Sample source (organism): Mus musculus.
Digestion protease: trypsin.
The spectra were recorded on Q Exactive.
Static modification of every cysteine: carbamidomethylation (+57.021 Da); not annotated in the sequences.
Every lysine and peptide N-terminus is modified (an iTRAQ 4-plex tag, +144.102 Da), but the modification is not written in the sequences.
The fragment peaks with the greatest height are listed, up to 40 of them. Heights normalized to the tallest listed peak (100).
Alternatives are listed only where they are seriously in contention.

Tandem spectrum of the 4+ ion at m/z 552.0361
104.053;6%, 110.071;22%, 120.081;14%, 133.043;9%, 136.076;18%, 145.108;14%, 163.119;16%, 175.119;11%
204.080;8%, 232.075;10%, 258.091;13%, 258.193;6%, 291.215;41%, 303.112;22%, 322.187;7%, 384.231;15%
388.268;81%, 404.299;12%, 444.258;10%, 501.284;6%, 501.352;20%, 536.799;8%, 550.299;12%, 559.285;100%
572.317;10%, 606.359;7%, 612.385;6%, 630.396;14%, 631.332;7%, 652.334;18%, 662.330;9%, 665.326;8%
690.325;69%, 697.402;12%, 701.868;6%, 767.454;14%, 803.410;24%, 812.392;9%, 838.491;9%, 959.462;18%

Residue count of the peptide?
17 residues.

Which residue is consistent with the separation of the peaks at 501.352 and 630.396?
The residue mass of glutamate (E) is 129.043, which matches the gap of 129.044.

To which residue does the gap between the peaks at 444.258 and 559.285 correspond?
The residue matching the gap of 115.027 is aspartate (D), residue mass 115.027.

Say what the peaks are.
y(1) +K	291.215
y(2) +P	388.268
y(3) +L	501.352
y(4) +E	630.396
y(5) +H	767.454
y(5)²⁺	384.231
y(6) +A	838.491
y(7)²⁺ +Y	501.284
y(8)²⁺ +A	536.799
y(9)²⁺ +A	572.317
y(10)²⁺ +C	652.334
y(11)²⁺ +V	701.868
b(1) +I	258.193
b(3) +EG	444.258
b(4) +D	559.285
b(5) +M	690.325
b(6) +I	803.410
y(4)-H2O	612.385
a(5)	662.330
internal CA-CO	204.080
internal CA	232.075
internal CAA	303.112
immonium M	104.053
immonium H	110.071
immonium C(cam)	133.043
immonium Y	136.076
tag ion	145.108

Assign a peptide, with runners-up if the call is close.
- IEGDMIVCAAYAHELPK, confident, 99%

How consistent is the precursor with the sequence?
theoretical_mz=552.0376; error=-2.7 ppm.

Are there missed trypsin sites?
No, none.

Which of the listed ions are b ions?
b1, b3, b4, b5 and b6.